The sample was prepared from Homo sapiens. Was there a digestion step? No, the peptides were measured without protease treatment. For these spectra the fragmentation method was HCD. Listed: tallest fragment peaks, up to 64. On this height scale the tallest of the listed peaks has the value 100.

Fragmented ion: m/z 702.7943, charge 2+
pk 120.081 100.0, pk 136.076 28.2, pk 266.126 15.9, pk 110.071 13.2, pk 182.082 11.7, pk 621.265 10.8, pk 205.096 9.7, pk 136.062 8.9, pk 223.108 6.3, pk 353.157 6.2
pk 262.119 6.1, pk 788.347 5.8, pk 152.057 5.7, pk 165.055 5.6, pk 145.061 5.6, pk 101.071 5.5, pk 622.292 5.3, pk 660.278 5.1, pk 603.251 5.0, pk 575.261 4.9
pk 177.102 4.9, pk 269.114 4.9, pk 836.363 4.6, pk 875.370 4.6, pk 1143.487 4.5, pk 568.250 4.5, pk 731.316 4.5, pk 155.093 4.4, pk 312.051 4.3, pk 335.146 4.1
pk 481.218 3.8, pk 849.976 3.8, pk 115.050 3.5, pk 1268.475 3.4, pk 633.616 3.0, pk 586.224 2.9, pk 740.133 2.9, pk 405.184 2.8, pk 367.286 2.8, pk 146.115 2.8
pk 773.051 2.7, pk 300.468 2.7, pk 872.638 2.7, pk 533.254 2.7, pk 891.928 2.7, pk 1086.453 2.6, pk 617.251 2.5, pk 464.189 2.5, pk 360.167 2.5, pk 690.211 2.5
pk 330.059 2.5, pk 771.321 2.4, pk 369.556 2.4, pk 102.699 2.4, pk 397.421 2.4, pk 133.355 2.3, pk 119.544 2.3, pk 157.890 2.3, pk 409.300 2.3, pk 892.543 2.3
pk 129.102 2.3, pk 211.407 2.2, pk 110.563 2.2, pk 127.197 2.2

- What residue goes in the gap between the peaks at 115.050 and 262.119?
  The difference is 147.069, which corresponds to phenylalanine (F), residue mass 147.068.

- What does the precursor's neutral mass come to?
  1403.574 Da, which is the difference m/z − 1.00728 multiplied by 2.

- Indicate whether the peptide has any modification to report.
  None.

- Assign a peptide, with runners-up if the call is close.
  * GGFGSYSQHQSSY: almost certain

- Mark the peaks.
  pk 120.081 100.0 F immonium, pk 136.076 28.2 Y immonium, pk 266.126 15.9 internal-QH, pk 110.071 13.2 H immonium, pk 182.082 11.7 y1, pk 621.265 10.8 y5, pk 205.096 9.7 internal-GF, pk 136.062 8.9 unassigned, pk 223.108 6.3 unassigned, pk 353.157 6.2 internal-SQH
pk 262.119 6.1 b3, pk 788.347 5.8 unassigned, pk 152.057 5.7 unassigned, pk 165.055 5.6 unassigned, pk 145.061 5.6 internal-GS, pk 101.071 5.5 Q immonium, pk 622.292 5.3 unassigned, pk 660.278 5.1 unassigned, pk 603.251 5.0 y5-18, pk 575.261 4.9 unassigned
pk 177.102 4.9 internal-GF-28, pk 269.114 4.9 y2, pk 836.363 4.6 y7, pk 875.370 4.6 unassigned, pk 1143.487 4.5 unassigned, pk 568.250 4.5 unassigned, pk 731.316 4.5 y6-18, pk 155.093 4.4 unassigned, pk 312.051 4.3 unassigned, pk 335.146 4.1 internal-SQH-18
pk 481.218 3.8 internal-SQHQ, pk 849.976 3.8 unassigned, pk 115.050 3.5 b2, pk 1268.475 3.4 unassigned, pk 633.616 3.0 unassigned, pk 586.224 2.9 unassigned, pk 740.133 2.9 unassigned, pk 405.184 2.8 unassigned, pk 367.286 2.8 unassigned, pk 146.115 2.8 unassigned
pk 773.051 2.7 unassigned, pk 300.468 2.7 unassigned, pk 872.638 2.7 unassigned, pk 533.254 2.7 unassigned, pk 891.928 2.7 unassigned, pk 1086.453 2.6 y9, pk 617.251 2.5 unassigned, pk 464.189 2.5 unassigned, pk 360.167 2.5 unassigned, pk 690.211 2.5 unassigned
pk 330.059 2.5 unassigned, pk 771.321 2.4 unassigned, pk 369.556 2.4 unassigned, pk 102.699 2.4 unassigned, pk 397.421 2.4 unassigned, pk 133.355 2.3 unassigned, pk 119.544 2.3 unassigned, pk 157.890 2.3 unassigned, pk 409.300 2.3 unassigned, pk 892.543 2.3 unassigned
pk 129.102 2.3 unassigned, pk 211.407 2.2 unassigned, pk 110.563 2.2 unassigned, pk 127.197 2.2 unassigned

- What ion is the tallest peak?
  The ion F immonium accounts for m/z 120.081: the immonium ion of phenylalanine.

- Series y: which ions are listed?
  y1, y2, y5, y7 and y9.